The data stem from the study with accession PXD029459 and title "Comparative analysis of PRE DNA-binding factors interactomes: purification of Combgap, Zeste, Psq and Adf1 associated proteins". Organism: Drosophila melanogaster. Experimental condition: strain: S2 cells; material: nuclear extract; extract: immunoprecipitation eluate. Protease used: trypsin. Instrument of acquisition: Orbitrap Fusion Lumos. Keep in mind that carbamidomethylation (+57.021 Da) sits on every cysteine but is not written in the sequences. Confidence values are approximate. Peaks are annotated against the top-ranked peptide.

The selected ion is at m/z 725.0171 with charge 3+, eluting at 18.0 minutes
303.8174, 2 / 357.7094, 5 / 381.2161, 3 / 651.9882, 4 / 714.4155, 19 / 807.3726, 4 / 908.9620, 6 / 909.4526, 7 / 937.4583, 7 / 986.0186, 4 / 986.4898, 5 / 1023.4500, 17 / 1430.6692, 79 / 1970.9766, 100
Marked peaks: 714.4155 [y6], 357.7094 [y6²⁺], 908.9620 [y18²⁺], 937.4583 [y19²⁺ +G], 1970.9766 [y20 +P]
Sequences that fit:
- DSPGPGNSTSSATNSVPVKNEK, uncertain
Measured neutral mass: 2172.029 Da